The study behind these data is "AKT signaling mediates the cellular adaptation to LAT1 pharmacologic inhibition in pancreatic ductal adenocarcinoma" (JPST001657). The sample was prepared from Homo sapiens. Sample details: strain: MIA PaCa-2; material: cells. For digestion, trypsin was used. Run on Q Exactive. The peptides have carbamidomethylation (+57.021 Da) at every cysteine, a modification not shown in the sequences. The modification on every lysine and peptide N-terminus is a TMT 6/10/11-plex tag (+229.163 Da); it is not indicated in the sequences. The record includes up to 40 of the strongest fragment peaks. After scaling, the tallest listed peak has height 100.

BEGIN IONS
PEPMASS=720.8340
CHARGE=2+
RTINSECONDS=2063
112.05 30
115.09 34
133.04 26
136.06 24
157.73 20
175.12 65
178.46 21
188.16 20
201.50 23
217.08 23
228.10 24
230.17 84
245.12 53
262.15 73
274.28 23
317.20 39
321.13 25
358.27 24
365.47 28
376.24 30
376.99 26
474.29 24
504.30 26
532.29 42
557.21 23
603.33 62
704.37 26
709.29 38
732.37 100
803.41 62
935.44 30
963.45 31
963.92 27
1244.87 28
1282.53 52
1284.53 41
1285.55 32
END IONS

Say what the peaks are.
133.04 is imm. C(cam), 175.12 is y1, 217.08 is SE internal, 230.17 is whole tag, 245.12 is y2-NH3, 262.15 is y2, 317.20 is b1, 376.24 is a2, 504.30 is a3, 532.29 is b3, 603.33 is b4, 704.37 is a5, 709.29 is y6, 732.37 is b5, 803.41 is b6, 935.44 is a7, 963.45 is b7

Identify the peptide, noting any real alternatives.
SSQAEACSESR [99%]

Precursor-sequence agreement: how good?
Referenced to the computed m/z of 720.8330, the error is +1.4 ppm.

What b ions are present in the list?
b1, b3, b4, b5, b6 and b7.